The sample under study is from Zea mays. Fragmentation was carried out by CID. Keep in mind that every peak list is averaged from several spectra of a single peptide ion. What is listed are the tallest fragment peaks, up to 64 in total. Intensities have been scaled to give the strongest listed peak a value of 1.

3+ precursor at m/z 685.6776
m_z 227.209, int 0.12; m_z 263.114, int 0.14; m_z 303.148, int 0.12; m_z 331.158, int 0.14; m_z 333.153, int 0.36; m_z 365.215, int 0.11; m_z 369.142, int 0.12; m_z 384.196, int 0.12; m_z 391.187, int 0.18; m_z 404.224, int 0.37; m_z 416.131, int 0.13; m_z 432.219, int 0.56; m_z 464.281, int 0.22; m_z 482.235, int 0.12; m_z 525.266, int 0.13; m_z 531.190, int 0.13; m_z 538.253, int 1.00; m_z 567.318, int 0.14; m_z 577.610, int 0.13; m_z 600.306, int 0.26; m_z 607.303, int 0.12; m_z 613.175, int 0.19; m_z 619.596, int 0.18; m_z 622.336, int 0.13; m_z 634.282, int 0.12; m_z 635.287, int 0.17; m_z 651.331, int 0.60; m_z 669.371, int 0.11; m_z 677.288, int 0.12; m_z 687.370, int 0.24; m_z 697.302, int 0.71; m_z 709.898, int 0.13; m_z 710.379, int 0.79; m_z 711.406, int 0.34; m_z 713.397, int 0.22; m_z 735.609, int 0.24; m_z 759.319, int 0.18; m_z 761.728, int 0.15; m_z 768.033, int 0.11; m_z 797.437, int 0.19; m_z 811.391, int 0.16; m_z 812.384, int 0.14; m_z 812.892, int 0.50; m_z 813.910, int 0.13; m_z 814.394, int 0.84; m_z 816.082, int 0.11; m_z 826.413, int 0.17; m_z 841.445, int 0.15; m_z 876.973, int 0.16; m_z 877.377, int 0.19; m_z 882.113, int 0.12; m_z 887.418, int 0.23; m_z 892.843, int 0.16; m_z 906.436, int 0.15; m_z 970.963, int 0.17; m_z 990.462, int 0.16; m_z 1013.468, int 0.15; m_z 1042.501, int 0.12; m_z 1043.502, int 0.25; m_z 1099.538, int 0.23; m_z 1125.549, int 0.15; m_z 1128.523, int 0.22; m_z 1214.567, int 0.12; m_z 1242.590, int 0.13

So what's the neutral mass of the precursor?
Neutral mass: 2054.011 Da; formula: (m/z − 1.00728) × 3.

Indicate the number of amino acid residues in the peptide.
18 residues in total.

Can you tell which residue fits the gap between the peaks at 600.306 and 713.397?
Delta = 113.091; match: leucine or isoleucine (L/I) (residue mass 113.084).

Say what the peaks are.
* 391.187 = y3
* 538.253 = y4
* 651.331 = y5
* 814.394 = y6
* 1042.501 = y8
* 1099.538 = y9
* 1214.567 = y10
* 812.384 = y14(2+)
* 333.153 = b3
* 432.219 = b4
* 600.306 = b6
* 713.397 = b7
* 841.445 = b8
* 1013.468 = b10
* 1128.523 = b11
* 404.224 = a4
* 416.131 = internal-QDGD
* 525.266 = internal-PALQD

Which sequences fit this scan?
FGQVPALQDGDLYLFESR (99%)

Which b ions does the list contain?
b3, b4, b6, b7, b8, b10 and b11.